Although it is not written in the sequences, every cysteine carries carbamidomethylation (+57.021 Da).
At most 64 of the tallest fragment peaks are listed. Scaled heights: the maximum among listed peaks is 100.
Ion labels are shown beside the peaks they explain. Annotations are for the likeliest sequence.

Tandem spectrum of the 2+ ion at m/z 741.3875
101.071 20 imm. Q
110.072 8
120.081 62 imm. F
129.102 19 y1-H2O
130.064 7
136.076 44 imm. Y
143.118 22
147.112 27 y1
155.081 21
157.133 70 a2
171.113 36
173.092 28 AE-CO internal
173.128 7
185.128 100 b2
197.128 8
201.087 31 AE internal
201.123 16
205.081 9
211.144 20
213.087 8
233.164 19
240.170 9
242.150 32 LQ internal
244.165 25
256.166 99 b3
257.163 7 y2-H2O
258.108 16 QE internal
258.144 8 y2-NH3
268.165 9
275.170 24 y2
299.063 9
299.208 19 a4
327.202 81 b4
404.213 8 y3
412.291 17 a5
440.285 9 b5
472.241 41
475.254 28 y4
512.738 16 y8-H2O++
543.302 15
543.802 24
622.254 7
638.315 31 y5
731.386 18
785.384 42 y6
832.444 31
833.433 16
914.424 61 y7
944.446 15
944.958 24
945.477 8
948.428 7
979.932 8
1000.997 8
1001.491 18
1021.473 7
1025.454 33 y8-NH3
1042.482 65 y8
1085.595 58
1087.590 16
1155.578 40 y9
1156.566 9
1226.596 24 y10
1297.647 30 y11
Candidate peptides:
1. ALAALQEFYAEQK (99%)
Elemental formula: C68H104N16O21
Precursor mass error: +2.9 ppm
Share of listed intensity explained: 66%
Cleavages seen: 11 of 12
From protein: EEF1A lysine methyltransferase 1 (EEF1AKMT1, Q8WVE0)
Residues: 16-28
Species: Homo sapiens
Observed mass: 1480.760 Da
Residues the ladder does not order: A1-L2

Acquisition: The biological material was derived from Homo sapiens. Recorded for this sample: material: colorectal tissue, microdissected cells (FFPE); clinical group: cancer. Fragmentation | HCD.